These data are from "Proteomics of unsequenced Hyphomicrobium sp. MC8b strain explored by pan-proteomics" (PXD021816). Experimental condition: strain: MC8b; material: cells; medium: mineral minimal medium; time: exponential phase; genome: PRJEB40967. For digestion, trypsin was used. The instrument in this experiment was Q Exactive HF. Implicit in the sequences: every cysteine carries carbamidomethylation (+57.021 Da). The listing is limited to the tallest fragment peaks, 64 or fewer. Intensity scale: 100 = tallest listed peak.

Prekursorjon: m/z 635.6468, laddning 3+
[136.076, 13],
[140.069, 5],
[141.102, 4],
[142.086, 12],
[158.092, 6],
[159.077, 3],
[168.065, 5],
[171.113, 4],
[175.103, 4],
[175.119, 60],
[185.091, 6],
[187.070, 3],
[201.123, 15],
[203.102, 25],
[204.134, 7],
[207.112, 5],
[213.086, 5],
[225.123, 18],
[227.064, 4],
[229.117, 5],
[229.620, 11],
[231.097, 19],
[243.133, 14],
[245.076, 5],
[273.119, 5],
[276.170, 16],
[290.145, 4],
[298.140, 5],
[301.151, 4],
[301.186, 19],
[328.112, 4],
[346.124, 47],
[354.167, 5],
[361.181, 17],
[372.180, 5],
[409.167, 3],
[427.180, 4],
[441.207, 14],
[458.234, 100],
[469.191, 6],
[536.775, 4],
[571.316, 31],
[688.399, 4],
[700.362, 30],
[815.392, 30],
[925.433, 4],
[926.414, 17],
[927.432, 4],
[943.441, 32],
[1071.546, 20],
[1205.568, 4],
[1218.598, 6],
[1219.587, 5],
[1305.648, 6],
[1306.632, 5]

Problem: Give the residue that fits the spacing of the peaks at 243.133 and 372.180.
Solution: For a gap of 129.047, the match is glutamate (E), with residue mass 129.043.

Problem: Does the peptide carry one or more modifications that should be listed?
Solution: Yes. The peptide carries the following: acetylation on the N-terminus.

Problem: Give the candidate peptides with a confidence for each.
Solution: [Acetyl]-VTEDLSFKQDELPADR
Assignment confidence: confident, 99%
Other candidates: n/a

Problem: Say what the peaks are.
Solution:
ion	m/z
b1	142.086
y1-NH3	158.092
internal AD-CO	159.077
y1	175.119
internal AD	187.070
internal LS	201.123
internal TE-CO	203.102
internal TE-H2O	213.086
b2-H2O	225.123
internal ED-H2O	227.064
internal DL	229.117
y4(2+)	229.620
internal TE	231.097
b2	243.133
internal ED	245.076
y2-NH3	273.119
internal FK	276.170
y2	290.145
internal TED-H2O	328.112
internal TED	346.124
b3-H2O	354.167
y3	361.181
b3	372.180
y4-NH3	441.207
y4	458.234
b4-H2O	469.191
b9-H2O(2+)	536.775
y5	571.316
y6	700.362
y7	815.392
y8-H2O	925.433
y8-NH3	926.414
y8	943.441
y9	1071.546
b10	1205.568
y10	1218.598
y11	1305.648

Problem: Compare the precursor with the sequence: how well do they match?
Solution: The calculated m/z equals 635.6461; accordingly, the error equals +1.2 ppm.